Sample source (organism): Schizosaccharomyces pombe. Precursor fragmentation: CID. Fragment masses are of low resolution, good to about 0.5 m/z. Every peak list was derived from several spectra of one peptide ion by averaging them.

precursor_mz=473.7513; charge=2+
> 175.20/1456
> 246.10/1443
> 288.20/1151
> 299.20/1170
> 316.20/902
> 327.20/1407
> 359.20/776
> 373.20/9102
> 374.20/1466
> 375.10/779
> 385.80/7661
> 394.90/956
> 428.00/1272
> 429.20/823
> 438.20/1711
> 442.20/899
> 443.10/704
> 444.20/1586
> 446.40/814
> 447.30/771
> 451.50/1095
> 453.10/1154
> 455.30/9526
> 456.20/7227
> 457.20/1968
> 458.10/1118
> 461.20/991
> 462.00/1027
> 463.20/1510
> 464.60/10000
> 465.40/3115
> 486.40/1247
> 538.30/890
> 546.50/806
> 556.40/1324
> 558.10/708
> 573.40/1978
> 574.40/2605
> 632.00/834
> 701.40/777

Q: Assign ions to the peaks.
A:
mz,ion
175.20,y1
373.20,y3
486.40,y4
573.40,y5
701.40,y6
394.90,y7++
246.10,b3
461.20,b5
574.40,b6
385.80,y7-H2O++
444.20,b5-NH3
556.40,y5-NH3 or b6-H2O
464.60,p-H2O++

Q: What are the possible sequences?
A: {"ASSQSIPTR": "almost certain"}

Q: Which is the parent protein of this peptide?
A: Splicing factor U2AF 59 kDa subunit (prp2, P36629), residues 410 to 418.

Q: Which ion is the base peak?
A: m/z 464.60 represents p-H2O++, namely the whole peptide after loss of water.

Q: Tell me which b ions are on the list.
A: b3, b5 and b6.